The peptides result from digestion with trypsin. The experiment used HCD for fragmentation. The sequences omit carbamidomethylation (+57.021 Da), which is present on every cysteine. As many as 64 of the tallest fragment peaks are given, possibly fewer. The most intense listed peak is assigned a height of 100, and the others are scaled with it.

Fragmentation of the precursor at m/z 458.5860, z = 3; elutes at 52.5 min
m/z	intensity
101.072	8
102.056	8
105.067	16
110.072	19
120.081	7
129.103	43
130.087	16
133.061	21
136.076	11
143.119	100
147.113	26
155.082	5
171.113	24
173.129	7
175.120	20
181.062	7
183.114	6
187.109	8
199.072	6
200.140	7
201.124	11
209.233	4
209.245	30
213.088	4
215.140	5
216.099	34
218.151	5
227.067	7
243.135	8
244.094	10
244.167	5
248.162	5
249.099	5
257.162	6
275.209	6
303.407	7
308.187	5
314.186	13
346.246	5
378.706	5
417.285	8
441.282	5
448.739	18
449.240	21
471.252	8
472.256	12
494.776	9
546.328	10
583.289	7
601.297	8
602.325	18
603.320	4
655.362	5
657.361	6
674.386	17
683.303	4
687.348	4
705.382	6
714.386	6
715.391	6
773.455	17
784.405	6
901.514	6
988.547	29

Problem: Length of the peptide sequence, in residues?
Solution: 13 residues in total.

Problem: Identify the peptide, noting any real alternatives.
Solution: GISQSQVQEAAKK (0.99)

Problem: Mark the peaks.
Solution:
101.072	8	Imm-Q
102.056	8	Imm-E
105.067	16	unknown
110.072	19	unknown
120.081	7	unknown
129.103	43	y1-H2O+
130.087	16	y1-NH3+
133.061	21	unknown
136.076	11	unknown
143.119	100	a2+
147.113	26	y1+
155.082	5	unknown
171.113	24	b2+
173.129	7	unknown
175.120	20	unknown
181.062	7	unknown
183.114	6	unknown
187.109	8	unknown
199.072	6	unknown
200.140	7	unknown
201.124	11	unknown
209.233	4	unknown
209.245	30	unknown
213.088	4	unknown
215.140	5	unknown
216.099	34	unknown
218.151	5	unknown
227.067	7	unknown
243.135	8	unknown
244.094	10	unknown
244.167	5	unknown
248.162	5	unknown
249.099	5	unknown
257.162	6	unknown
275.209	6	y2+
303.407	7	unknown
308.187	5	unknown
314.186	13	unknown
346.246	5	y3+
378.706	5	unknown
417.285	8	y4+
441.282	5	unknown
448.739	18	unknown
449.240	21	unknown
471.252	8	unknown
472.256	12	unknown
494.776	9	y9++
546.328	10	y5+
583.289	7	b6-H2O+
601.297	8	b6+
602.325	18	y11++
603.320	4	unknown
655.362	5	unknown
657.361	6	y6-NH3+
674.386	17	y6+
683.303	4	unknown
687.348	4	unknown
705.382	6	unknown
714.386	6	unknown
715.391	6	unknown
773.455	17	y7+
784.405	6	unknown
901.514	6	y8+
988.547	29	y9+

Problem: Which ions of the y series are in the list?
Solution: y1, y2, y3, y4, y5, y6, y7, y8, y9 and y11.

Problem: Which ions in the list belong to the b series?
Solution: b2 and b6.

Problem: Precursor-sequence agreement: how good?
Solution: The expected m/z is 458.5843, making the error +3.7 ppm.